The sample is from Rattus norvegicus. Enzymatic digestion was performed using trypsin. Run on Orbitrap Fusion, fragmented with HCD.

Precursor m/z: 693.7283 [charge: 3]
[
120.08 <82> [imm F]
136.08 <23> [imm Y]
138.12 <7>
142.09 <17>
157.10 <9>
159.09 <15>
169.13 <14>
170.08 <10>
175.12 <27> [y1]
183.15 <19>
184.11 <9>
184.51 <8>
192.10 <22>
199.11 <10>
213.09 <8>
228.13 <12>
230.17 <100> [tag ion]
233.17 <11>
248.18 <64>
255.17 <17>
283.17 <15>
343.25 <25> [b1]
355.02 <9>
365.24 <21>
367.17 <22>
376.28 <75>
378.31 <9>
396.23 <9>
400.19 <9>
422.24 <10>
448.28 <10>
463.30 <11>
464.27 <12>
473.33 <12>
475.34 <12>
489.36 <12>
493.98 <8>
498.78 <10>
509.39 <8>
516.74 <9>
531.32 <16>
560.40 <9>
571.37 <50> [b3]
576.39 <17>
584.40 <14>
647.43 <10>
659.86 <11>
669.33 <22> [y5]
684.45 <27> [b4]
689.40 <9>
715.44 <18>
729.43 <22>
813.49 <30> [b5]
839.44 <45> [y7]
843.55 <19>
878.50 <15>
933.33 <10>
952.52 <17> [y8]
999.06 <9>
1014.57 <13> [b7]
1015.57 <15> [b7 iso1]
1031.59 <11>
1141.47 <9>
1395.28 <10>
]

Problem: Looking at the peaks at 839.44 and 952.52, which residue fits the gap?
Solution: A gap of 113.08 fits leucine or isoleucine (L/I), residue mass 113.08.

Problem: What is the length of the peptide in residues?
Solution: Length: 16 residues.

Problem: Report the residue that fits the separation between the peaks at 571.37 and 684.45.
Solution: Subtraction gives 113.08, which matches the residue mass of leucine or isoleucine (L/I) (113.08).

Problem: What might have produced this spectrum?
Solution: [TMT6plex]-LLDLENSLLGLPSFYR
Conf.: 99%

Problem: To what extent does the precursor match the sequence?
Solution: The calculated m/z comes out at 693.7278, for an error of +0.8 ppm.

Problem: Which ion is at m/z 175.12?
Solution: m/z 175.12 is identified as y1, representing the last residue (R), charge 1+.

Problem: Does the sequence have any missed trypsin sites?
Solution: None present.

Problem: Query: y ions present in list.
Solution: y1, y5, y7 and y8.